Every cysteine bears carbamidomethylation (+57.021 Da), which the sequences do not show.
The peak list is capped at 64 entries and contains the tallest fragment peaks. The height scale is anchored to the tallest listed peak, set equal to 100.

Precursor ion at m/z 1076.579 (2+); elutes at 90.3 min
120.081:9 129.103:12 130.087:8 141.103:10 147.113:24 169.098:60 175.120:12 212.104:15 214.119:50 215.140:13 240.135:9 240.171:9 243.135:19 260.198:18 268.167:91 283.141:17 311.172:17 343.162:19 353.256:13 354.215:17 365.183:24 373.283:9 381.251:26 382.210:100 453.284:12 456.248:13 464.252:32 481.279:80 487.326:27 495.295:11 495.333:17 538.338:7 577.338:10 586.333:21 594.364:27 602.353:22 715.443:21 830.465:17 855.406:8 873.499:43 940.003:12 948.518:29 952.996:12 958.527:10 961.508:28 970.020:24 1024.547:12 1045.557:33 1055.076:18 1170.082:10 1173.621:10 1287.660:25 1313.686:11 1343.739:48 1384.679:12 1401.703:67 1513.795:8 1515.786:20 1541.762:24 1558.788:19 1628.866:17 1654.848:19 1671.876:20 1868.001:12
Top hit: VNPAVIR[Deamidated]NNQSQDLDNLIK
Confidence in the match: 0.99
Other candidates: none in contention
Modifications: citrullination on R7
Bond coverage: 17 of 18
Source protein: Sciellin (SCEL, O95171)
Taxon: Homo sapiens
Precursor neutral mass: 2151.143 Da
Residues whose order the peaks leave open: V1-N2
Identified fragments: 129.103 (y1-H2O) | 130.087 (y1-NH3) | 141.103 (int. PA-CO) | 147.113 (y1) | 169.098 (int. PA) | 212.104 (int. NP) | 214.119 (b2) | 260.198 (y2) | 268.167 (int. PAV) | 283.141 (int. NPA) | 311.172 (b3) | 343.162 (int. LDN) | 354.215 (a4) | 365.183 (b4-NH3) | 373.283 (y3) | 381.251 (int. PAVI) | 382.210 (b4) | 453.284 (a5) | 456.248 (int. LDNL) | 464.252 (b5-NH3) | 481.279 (b5) | 487.326 (y4) | 538.338 (int. PAVIR[Deamidated]) | 577.338 (b6-NH3) | 594.364 (b6) | 602.353 (y5) | 715.443 (y6) | 830.465 (y7) | 958.527 (y8) | 970.020 (y17++) | 1045.557 (y9) | 1173.621 (y10) | 1287.660 (y11) | 1384.679 (y12-NH3) | 1401.703 (y12) | 1541.762 (y13-NH3) | 1558.788 (y13) | 1654.848 (y14-NH3) | 1671.876 (y14)

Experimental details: Sample organism: Homo sapiens. Sample conditions: material: saliva; clinical group: healthy; fraction: 4. Peptides were generated by digestion with trypsin. Dissociation method: HCD.